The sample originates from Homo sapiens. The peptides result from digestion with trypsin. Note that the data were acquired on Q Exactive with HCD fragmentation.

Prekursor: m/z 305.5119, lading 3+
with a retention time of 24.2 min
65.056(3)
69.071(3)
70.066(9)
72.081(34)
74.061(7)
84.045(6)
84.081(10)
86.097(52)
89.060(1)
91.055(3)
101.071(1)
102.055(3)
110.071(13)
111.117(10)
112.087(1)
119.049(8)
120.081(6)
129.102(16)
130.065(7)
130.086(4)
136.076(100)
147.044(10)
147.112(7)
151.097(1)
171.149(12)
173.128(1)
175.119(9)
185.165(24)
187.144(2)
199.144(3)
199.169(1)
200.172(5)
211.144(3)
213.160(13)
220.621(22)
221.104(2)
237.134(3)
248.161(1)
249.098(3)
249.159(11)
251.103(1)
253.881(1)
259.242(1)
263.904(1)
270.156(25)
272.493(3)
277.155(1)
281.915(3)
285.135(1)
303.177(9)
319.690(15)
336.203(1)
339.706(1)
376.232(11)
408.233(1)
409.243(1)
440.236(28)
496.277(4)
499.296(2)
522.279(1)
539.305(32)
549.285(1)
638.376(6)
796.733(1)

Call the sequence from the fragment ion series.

Neutral precursor mass: 913.514 Da, from m/z 305.5119 at charge 3+.

y series, read from the C-terminus, starting from water plus a proton (19.018):
y1 175.119: +156.101 = R
y2 303.177: +128.058 = Q
y3 440.236: +137.059 = H
y4 539.305: +99.069 = V
y5 638.376: +99.071 = V
Mass difference, last y ion to MH+: 276.15 = a gap that may be L/I + Y (this step gives no order)

These singly charged ions give only part of the sequence: [gap 276.15]VVHQR.

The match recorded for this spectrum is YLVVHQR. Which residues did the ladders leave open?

276.15: YL, 276.147 by calculation
Peptide mass: 913.513 Da (calculated).

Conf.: 0.99
Peaks accounted for:
72.081 → Imm-V
84.045 → Imm-Q-NH3
86.097 → Imm-L/I
101.071 → Imm-Q
110.071 → Imm-H
112.087 → Imm-R-NH3
136.076 → Imm-Y
171.149 → internal VV-CO
175.119 → y1
185.165 → internal LV-CO
199.144 → internal VV
213.160 → internal LV
220.621 → y3++
237.134 → internal VH
249.159 → a2
270.156 → y4++
277.155 → b2
303.177 → y2
319.690 → y5++
336.203 → internal VVH
376.232 → y6++
440.236 → y3
522.279 → y4-NH3
539.305 → y4
638.376 → y5